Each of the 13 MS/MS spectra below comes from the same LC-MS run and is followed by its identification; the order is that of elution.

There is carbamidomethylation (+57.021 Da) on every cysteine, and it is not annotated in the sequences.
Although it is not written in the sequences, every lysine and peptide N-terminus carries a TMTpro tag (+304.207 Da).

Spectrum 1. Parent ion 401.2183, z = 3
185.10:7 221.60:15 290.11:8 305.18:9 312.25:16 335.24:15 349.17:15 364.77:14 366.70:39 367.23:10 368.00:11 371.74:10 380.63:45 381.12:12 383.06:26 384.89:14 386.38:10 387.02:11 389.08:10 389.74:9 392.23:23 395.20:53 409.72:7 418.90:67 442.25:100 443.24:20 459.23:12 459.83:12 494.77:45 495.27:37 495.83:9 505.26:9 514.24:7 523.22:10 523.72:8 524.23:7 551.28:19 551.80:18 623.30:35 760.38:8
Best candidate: GTCHPVAR
Assignment confidence: strong
Modifications: only the fixed ones
Chemical formula: C44[13C]7H85N15[15N]2O14S
Source protein: Uncharacterized protein (KY5_7797, A0A291QN05)
Precursor neutral mass: 1200.633 Da
Annotation: y4 442.25, y4^2+ 221.60, y5^2+ 290.11, b3 623.30, b4 760.38, b4^2+ 380.63, b7^2+ 514.24, b4-18^2+ 371.74, b7-18^2+ 505.26, precursor-18^3+ 395.20, y4 iso1 443.24

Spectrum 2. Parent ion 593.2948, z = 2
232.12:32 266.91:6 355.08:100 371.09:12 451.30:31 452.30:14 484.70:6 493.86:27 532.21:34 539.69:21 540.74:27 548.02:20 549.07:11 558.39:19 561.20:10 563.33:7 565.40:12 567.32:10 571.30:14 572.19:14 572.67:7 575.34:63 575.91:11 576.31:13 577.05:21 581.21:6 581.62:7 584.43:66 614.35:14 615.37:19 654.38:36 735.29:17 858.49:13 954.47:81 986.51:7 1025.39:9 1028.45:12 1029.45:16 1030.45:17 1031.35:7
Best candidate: AYDNADGR
Assignment confidence: strong
Modifications: only the fixed ones
Chemical formula: C43[13C]7H77N13[15N]2O18
Source protein: phosphoserine phosphatase (KY5_1404c, A0A291Q491)
Precursor neutral mass: 1184.575 Da
Annotation: y2 232.12, y5 532.21, y5^2+ 266.91, b3 654.38, b6 954.47, precursor-18^2+ 584.43

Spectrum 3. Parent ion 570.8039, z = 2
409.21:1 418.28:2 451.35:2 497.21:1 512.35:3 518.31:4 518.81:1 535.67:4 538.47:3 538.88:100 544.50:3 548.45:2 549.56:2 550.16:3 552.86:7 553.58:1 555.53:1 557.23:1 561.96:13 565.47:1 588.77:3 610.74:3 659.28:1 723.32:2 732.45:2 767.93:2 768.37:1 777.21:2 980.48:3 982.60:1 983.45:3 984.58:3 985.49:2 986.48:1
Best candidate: LGGAEM(+15.99)SR
Assignment confidence: strong
Modifications: oxidation on M6
Chemical formula: C40[13C]7H82N12[15N]2O16S
Source protein: Small ribosomal subunit protein uS3 (rpsC, A0A291QDP0)
Precursor neutral mass: 1139.593 Da
Annotation: y3 409.21, y7 723.32, b5 732.45, precursor-18^2+ 561.96

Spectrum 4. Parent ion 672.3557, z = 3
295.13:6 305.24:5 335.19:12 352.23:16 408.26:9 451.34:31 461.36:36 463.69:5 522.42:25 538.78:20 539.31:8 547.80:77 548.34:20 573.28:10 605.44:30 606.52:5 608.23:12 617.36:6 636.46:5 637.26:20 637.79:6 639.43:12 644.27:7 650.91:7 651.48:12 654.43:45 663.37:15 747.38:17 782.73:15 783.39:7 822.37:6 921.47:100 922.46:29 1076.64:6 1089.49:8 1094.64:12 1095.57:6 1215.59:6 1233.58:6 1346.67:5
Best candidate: CQDNVPAGSIM(+15.99)AK
Assignment confidence: very strong
Modifications: oxidation on M11
Chemical formula: C72[13C]14H145N19[15N]4O27S2
Source protein: Secreted protein (KY5_7565, A0A291QM91)
Precursor neutral mass: 2014.045 Da
Annotation: y1 451.34, y2 522.42, y3^2+ 335.19, y6^2+ 463.69, y8 1094.64, y8^2+ 547.80, y10^2+ 654.43, b4 822.37, b5 921.47, b5^2+ 461.36, b7 1089.49, b9 1233.58, b9^2+ 617.36, b10 1346.67, b11^2+ 747.38, y3-18 651.48, y8-18 1076.64, y8-18^2+ 538.78, b9-18 1215.59, b9-18^2+ 608.23, b12^2+ or y4 782.73, b5 iso1 922.46, y8 iso1 1095.57

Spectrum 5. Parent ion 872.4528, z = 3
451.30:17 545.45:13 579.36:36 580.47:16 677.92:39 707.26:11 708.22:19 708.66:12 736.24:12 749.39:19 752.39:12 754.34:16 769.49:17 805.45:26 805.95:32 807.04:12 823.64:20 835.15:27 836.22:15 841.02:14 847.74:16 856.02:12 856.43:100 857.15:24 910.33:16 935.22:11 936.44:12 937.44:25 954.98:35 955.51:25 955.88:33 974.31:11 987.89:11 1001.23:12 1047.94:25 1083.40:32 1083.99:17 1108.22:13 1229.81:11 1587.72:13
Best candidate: VYANAIADDQDEAEVQGAK
Assignment confidence: strong
Modifications: only the fixed ones
Chemical formula: C100[13C]14H181N25[15N]4O40
Source protein: Calcium-binding protein (KY5_3621c, A0A291QAC4)
Precursor neutral mass: 2614.337 Da
Annotation: y1 451.30, y3 579.36, y4 707.26, b4 752.39, b5 823.64, b6 936.44, b15^2+ 954.98, b17^2+ 1047.94, b18^2+ 1083.40, y3 iso1 580.47

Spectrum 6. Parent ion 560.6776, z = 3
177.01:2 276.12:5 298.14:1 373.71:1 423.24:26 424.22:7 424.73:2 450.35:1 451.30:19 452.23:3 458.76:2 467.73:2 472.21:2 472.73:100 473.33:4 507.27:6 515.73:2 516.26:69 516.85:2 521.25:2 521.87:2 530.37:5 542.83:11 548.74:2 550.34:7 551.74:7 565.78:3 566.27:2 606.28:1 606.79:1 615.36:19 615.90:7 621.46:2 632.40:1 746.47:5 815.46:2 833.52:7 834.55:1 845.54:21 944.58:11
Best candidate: ITINSPEAVK
Assignment confidence: very strong
Modifications: only the fixed ones
Chemical formula: C63[13C]14H132N14[15N]4O22
Source protein: Maltose/maltodextrin ABC transporter, substrate binding periplasmic protein MalE (KY5_2223, A0A291Q685)
Precursor neutral mass: 1679.011 Da
Annotation: y1 451.30, y2 550.34, b4 746.47, b5 833.52, b7^2+ 530.37, b8^2+ 565.78, b9^2+ 615.36, b7-18^2+ 521.25, y7-18^2+ or y7-17^2+ 516.26, y1 iso1 452.23, b5 iso1 834.55

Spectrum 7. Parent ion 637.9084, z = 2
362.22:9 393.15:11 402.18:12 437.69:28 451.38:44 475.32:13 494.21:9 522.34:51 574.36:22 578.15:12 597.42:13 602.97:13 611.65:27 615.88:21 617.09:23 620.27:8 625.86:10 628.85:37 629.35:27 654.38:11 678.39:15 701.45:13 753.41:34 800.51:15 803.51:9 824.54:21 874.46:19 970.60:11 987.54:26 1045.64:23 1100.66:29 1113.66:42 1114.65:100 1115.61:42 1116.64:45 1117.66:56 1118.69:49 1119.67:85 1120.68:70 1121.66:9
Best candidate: GLVTQALIR
Assignment confidence: very strong
Modifications: only the fixed ones
Chemical formula: C51[13C]7H104N14[15N]2O15
Source protein: Siderophore biosynthesis non-ribosomal peptide synthetase modules (KY5_3423, A0A291Q9R1)
Precursor neutral mass: 1273.802 Da
Annotation: y6 701.45, y7 800.51, b1 362.22, b2 475.32, b3 574.36, b5 803.51, b6 874.46, b7 987.54, b8 1100.66, b7-17 970.60, precursor-18^2+ 628.85

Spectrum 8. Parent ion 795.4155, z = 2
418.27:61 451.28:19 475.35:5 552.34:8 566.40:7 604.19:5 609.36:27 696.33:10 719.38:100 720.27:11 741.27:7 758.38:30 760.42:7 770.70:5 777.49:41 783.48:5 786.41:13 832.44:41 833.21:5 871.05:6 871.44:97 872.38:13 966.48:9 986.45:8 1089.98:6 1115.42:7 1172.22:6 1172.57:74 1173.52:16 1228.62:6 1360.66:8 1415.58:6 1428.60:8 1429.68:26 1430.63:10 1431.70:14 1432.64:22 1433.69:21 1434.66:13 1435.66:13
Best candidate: GLEDIPQDWGR
Assignment confidence: very strong
Modifications: only the fixed ones
Chemical formula: C64[13C]7H109N17[15N]2O22
Precursor neutral mass: 1588.816 Da
Annotation: y3 418.27, y6 758.38, y7 871.44, y8 986.45, y9 1115.42, y10 1228.62, b2 475.35, b4 719.38, b5 832.44, b8 1172.57, b10 1415.58, y6-17 741.27, precursor-18^2+ 786.41, b4 iso1 720.27, y7 iso1 872.38, b8 iso1 1173.52

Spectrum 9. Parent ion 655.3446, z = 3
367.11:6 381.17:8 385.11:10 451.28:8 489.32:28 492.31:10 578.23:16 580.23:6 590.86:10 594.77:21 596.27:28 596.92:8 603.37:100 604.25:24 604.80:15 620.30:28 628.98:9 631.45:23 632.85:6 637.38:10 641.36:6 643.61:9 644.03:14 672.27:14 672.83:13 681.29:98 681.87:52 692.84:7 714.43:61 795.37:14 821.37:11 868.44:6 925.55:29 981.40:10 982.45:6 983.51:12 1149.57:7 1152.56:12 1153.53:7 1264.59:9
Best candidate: ALNPPGEWNTYEIR
Assignment confidence: very strong
Modifications: only the fixed ones
Chemical formula: C83[13C]7H135N21[15N]2O26
Source protein: Cytochrome (KY5_6932, A0A291QJF7)
Precursor neutral mass: 1963.012 Da
Annotation: y4 580.23, y5 681.29, y6 795.37, y7 981.40, y10 1264.59, y10^2+ 632.85, b2 489.32, b3 603.37, b7 983.51, b7^2+ 492.31, b10^2+ 692.84, y9-18 1149.57, b8-17 1152.56, b3 iso1 604.25, y7 iso1 982.45, b8-17 iso1 1153.53

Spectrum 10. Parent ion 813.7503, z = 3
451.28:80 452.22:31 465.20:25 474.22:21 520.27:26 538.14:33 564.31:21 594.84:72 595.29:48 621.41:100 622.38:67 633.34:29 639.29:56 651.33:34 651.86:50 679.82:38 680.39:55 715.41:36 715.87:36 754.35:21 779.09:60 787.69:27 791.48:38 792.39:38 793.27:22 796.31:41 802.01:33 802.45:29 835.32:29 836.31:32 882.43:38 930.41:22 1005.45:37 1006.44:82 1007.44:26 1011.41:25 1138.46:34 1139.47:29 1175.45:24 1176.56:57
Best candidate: SPEESIQLLGAQAGDTESFR
Assignment confidence: strong
Modifications: only the fixed ones
Chemical formula: C98[13C]7H168N26[15N]2O38
Precursor neutral mass: 2438.229 Da
Annotation: y4 538.14, y5 639.29, y6 754.35, y8 882.43, y11 1138.46, b6^2+ 474.22, b10^2+ 679.82, b11^2+ 715.41, y4-18 520.27, y11 iso1 1139.47

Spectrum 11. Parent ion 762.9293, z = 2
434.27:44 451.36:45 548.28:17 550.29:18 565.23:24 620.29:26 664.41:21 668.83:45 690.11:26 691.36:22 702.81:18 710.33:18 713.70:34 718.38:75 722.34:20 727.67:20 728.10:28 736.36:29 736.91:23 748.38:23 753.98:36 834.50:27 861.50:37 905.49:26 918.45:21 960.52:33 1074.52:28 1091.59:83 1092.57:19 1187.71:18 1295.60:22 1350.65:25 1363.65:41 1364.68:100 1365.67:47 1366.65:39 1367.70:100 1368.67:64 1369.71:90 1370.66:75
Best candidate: EWAGLVGGLYR
Assignment confidence: very strong
Modifications: only the fixed ones
Chemical formula: C65[13C]7H110N16[15N]2O18
Source protein: Alpha-N-acetylglucosaminidase (KY5_6565c, A0A291QJF1)
Precursor neutral mass: 1523.844 Da
Annotation: y3 451.36, y5 565.23, y6 664.41, y8 834.50, y9 905.49, y10 1091.59, b1 434.27, b2 620.29, b3 691.36, b4 748.38, b5 861.50, b6 960.52, b8 1074.52, b9 1187.71, b10 1350.65, y5-17 548.28, precursor-18^2+ 753.98, y10 iso1 1092.57

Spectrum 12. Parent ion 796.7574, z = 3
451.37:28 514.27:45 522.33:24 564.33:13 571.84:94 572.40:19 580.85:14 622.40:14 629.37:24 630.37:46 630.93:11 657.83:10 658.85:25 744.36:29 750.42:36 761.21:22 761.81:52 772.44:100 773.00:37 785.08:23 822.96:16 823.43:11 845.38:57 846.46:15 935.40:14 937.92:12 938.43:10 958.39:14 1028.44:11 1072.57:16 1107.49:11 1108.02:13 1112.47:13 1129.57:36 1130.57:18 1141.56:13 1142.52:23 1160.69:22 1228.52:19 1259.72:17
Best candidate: SAGETPLTVVGNLTDDPELR
Assignment confidence: very strong
Modifications: only the fixed ones
Chemical formula: C96[13C]7H171N25[15N]2O37
Source protein: Single-stranded DNA-binding protein (KY5_2580, A0A291Q7S6)
Precursor neutral mass: 2387.250 Da
Annotation: y4 514.27, y5 629.37, y6 744.36, y7 845.38, y8 958.39, y9 1072.57, y10 1129.57, y11 1228.52, y17^2+ 935.40, b5 750.42, b9 1160.69, b10 1259.72, b10^2+ 630.37, b11^2+ 658.85, b13^2+ 772.44, b14^2+ 822.96, b16^2+ 937.92, b19^2+ 1107.49, y7 iso1 846.46, y10 iso1 1130.57

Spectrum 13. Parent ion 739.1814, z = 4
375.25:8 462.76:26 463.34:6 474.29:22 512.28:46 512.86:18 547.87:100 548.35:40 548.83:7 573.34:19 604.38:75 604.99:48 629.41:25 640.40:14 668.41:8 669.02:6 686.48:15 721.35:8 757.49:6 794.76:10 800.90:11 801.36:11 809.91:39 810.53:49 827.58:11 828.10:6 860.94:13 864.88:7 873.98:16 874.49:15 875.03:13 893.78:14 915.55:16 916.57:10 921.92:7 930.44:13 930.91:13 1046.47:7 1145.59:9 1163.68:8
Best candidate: NPLPVVVALQPVYDTQGTALVVVTR
Assignment confidence: strong
Modifications: only the fixed ones
Chemical formula: C129[13C]7H226N32[15N]2O38
Source protein: MutT-like protein (KY5_1124c, A0A291Q3F6)
Precursor neutral mass: 2952.696 Da
Annotation: y3 375.25, y4 474.29, y5 573.34, y6 686.48, y7 757.49, y9 915.55, y15^2+ 809.91, y16^2+ 873.98, y17^2+ 930.91, b3 629.41, b6^2+ 462.76, b7^2+ 512.28, b8^2+ 547.87, b9^2+ 604.38, y15-18^2+ 800.90, y16-18^2+ 864.88, y6-18 or b10^2+ 668.41, y9 iso1 916.57

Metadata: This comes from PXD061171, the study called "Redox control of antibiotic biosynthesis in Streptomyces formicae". The sample was sourced from Streptomyces formicae. Conditions of this sample: material: whole-cell biomass; medium: SFM agar; time: 5 days growth. For digestion, trypsin was used. Setup: Orbitrap Eclipse, CID. Fragment masses are of low resolution, good to about 0.5 m/z.